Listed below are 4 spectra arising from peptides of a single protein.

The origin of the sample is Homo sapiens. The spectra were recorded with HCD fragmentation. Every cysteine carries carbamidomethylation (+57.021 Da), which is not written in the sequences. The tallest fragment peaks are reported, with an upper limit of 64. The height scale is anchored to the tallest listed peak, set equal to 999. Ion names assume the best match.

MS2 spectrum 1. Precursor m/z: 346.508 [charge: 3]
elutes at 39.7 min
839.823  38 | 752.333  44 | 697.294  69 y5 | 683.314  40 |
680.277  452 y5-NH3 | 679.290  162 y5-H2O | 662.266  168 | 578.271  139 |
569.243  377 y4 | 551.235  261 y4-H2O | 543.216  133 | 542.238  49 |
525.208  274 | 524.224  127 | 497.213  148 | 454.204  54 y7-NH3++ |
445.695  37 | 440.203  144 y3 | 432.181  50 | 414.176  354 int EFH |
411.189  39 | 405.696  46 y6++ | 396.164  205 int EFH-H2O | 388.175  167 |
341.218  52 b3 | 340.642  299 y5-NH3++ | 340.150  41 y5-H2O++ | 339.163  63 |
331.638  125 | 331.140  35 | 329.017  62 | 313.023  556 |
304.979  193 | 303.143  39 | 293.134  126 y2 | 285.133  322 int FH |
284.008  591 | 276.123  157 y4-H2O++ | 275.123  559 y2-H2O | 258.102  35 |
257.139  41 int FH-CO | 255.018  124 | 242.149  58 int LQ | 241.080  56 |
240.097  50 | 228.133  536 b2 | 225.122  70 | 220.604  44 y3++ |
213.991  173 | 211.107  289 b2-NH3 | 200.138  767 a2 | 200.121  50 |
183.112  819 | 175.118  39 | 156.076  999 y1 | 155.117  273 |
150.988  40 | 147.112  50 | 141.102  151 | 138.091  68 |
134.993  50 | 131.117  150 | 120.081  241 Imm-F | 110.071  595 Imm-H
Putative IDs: {"LNLQEFHH": "99%"}

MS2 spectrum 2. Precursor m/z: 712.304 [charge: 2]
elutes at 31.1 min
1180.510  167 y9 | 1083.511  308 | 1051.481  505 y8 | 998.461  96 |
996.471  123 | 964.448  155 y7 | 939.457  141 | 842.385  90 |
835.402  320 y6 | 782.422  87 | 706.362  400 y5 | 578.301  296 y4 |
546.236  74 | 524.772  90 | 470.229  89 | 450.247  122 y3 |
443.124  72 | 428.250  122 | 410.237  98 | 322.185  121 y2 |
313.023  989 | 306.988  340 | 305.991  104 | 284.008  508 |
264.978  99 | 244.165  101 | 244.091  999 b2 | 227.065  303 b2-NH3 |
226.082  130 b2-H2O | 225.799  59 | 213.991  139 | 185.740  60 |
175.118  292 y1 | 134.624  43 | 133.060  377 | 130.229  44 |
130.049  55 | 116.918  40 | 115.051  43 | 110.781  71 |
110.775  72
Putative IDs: {"DQESEEQQQFR": "99%"}

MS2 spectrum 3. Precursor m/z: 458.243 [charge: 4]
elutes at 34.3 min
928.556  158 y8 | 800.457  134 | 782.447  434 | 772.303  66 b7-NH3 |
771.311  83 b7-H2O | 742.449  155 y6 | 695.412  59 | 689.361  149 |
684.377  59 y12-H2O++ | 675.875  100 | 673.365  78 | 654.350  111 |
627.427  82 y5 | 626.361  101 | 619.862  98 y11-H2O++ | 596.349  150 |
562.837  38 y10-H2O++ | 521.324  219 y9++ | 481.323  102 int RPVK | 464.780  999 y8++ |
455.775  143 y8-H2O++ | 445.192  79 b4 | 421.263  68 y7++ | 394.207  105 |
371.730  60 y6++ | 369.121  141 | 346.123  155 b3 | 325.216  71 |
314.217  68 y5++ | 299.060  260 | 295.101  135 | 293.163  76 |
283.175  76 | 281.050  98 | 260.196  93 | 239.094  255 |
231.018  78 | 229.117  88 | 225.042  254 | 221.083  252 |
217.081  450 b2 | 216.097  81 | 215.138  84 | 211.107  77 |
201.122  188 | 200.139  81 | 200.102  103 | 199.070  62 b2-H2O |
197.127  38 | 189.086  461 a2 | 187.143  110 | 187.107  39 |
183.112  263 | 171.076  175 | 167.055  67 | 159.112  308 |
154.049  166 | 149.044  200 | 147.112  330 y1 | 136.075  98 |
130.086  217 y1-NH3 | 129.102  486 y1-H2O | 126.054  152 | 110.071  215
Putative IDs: {"SEEVENTISVDRPVKK": "99%"}

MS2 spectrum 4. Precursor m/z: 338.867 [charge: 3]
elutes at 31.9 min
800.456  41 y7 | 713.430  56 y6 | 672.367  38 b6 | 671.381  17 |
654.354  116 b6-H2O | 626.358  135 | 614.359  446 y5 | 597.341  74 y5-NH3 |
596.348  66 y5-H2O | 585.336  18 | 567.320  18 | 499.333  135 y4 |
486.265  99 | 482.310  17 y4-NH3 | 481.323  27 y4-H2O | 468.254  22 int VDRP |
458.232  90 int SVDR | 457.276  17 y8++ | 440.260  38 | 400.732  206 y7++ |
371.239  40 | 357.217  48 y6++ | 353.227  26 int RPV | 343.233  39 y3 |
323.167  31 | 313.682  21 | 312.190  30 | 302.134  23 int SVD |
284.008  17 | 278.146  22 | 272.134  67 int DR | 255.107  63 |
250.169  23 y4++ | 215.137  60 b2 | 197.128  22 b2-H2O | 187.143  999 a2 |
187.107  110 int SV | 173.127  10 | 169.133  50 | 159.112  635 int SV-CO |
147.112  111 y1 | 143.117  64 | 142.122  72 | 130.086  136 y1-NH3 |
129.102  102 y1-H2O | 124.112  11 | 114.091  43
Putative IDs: {"TISVDRPVK": "99%"}

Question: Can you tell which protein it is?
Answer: Calpain-3 (CAPN3, P20807).

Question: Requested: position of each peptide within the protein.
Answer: SEEVENTISVDRPVKK (581-596), TISVDRPVK (587-595), DQESEEQQQFR (645-655), LNLQEFHH (712-719).

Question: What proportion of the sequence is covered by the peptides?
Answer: They account for 35 of the protein's 821 residues (4%).